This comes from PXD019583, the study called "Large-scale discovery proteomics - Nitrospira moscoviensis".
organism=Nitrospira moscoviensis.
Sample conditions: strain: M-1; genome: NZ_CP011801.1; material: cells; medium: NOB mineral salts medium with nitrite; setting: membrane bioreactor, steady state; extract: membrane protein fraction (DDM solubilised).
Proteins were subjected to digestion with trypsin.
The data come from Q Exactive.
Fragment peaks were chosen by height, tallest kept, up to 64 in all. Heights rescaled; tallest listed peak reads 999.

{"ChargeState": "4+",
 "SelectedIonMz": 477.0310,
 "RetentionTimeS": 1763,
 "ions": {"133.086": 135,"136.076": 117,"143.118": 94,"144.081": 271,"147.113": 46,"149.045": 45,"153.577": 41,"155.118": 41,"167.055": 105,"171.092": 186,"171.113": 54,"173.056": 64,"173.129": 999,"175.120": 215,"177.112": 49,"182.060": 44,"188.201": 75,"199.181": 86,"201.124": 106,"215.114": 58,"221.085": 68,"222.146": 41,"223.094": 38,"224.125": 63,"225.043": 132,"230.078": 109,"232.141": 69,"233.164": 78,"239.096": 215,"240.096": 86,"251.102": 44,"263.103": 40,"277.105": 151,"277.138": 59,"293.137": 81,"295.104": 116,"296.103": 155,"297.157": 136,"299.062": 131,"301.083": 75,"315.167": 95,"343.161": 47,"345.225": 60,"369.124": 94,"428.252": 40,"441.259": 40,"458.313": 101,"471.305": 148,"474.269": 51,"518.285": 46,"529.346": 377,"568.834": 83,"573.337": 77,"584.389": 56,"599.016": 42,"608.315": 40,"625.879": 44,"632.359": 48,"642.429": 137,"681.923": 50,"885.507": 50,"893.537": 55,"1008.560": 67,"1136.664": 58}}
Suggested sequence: SLGDGILIKDNHLALLGR (confident, 99%)
Mods: none
Molecular formula: C84H145N25O25
Monoisotopic mass: 1904.0843 Da
Error: +5.5 ppm
Share of listed intensity explained: 39%
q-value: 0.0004
Source protein: Probable nicotinate-nucleotide pyrophosphorylase [carboxylating] (nadC, A0A0K2GD52)
Residues: 159-176
Precursor neutral mass: 1904.095 Da
Fragment ions: 173.129 = a2; 175.120 = y1; 201.124 = b2; 215.114 = y2-17; 230.078 = GDG internal; 232.141 = y2; 343.161 = LGDG internal; 345.225 = y3; 458.313 = y4; 529.346 = y5; 568.834 = y10(2+); 642.429 = y6; 681.923 = y12(2+); 893.537 = y8; 1008.560 = y9; 1136.664 = y10